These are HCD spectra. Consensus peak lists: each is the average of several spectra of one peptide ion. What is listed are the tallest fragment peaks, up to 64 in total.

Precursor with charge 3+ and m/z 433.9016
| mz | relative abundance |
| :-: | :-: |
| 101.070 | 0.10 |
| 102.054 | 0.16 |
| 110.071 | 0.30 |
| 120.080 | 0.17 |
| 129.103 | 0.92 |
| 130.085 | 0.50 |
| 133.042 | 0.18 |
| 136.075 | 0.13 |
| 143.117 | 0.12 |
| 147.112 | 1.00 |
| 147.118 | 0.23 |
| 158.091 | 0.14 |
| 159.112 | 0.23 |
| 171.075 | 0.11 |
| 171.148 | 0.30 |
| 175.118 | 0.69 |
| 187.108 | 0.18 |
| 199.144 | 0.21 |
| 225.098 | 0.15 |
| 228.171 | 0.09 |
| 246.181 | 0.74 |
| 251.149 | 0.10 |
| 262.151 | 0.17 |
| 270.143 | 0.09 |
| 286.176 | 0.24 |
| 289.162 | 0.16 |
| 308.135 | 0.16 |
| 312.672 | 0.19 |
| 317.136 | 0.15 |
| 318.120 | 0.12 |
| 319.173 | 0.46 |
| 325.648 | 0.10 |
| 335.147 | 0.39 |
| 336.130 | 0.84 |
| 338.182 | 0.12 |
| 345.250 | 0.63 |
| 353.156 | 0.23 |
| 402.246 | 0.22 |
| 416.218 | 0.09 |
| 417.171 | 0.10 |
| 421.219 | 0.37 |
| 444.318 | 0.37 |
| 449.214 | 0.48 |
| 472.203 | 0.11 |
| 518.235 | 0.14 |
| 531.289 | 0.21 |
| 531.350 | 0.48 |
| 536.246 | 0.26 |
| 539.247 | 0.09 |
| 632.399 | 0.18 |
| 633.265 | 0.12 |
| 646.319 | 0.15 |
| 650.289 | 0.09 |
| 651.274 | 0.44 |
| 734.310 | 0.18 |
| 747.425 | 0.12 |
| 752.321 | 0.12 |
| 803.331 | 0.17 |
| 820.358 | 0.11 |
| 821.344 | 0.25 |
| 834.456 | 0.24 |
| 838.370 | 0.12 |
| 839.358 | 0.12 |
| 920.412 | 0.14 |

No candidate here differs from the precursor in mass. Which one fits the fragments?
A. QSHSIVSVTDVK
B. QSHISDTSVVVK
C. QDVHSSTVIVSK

The answer is B.

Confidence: confident, 99%
Marked peaks:
| m/z | ion |
|---|---|
| 101.070 | a1 |
| 110.071 | imm(H) |
| 129.103 | y1-18 |
| 130.085 | y1-17 |
| 147.112 | y1 |
| 159.112 | int. SV-28 |
| 171.148 | int. VV-28 |
| 187.108 | int. SV |
| 199.144 | int. VV |
| 225.098 | int. SH |
| 228.171 | y2-18 |
| 246.181 | y2 |
| 251.149 | int. HI |
| 286.176 | int. SVV |
| 325.648 | b6-18^2+ |
| 335.147 | b3-18 |
| 336.130 | b3-17 |
| 338.182 | int. SHI |
| 345.250 | y3 |
| 353.156 | b3 |
| 444.318 | y4 |
| 449.214 | b4-17 |
| 531.350 | y5 |
| 536.246 | b5-17 |
| 632.399 | y6 |
| 650.289 | b6-18 |
| 651.274 | b6-17 |
| 747.425 | y7 |
| 752.321 | b7-17 |
| 834.456 | y8 |
| 838.370 | b8-18 |
| 839.358 | b8-17 |